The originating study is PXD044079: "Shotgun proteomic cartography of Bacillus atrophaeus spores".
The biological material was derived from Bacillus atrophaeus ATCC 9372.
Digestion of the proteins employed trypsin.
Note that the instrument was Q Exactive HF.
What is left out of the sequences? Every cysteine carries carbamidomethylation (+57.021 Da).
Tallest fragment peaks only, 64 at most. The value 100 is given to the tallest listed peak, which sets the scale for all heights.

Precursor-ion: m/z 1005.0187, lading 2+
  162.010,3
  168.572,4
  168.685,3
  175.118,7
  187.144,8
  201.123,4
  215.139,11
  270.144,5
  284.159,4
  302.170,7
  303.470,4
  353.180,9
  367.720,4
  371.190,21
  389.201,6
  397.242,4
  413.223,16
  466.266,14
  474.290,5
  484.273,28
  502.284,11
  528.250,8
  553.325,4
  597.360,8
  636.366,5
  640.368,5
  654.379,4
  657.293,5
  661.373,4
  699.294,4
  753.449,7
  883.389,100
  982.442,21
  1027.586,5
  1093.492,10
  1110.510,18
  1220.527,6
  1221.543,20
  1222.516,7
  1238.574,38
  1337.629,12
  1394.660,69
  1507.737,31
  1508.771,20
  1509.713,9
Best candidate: TLSSIIGVQQVPEEDTHR 99%
Chemical formula: C85H141N25O31
Calculated monoisotopic mass: 2008.0225 Da
Matched intensity: 81%
Bond coverage: 14 of 17
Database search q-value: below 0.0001
From protein: UTP--glucose-1-phosphate uridylyltransferase (BATR1942_15735, A0ABM5M1Q4)
Residues: 152-169
Neutral mass: 2008.023 Da
Order not fixed by the main ion series: T1-L2, P12-E13, T16-H17
Assignments:
  883.39 y7
  1394.66 y12
  1238.57 y10
  1507.74 y13
  484.27 b5-H2O
  982.44 y8
  371.19 b4-H2O
  1221.54 y10-NH3
  1110.51 y9
  413.22 y3
  1337.63 y11
  215.14 b2
  502.28 b5
  1093.49 y9-NH3
  528.25 y4
  187.14 a2
  597.36 b6-H2O
  175.12 y1
  753.45 b8-H2O
  302.17 b3
  389.20 b4
  1027.59 b10
  474.29 a5
  657.29 y5
  284.16 b3-H2O
  654.38 b7-H2O
  201.12 LS internal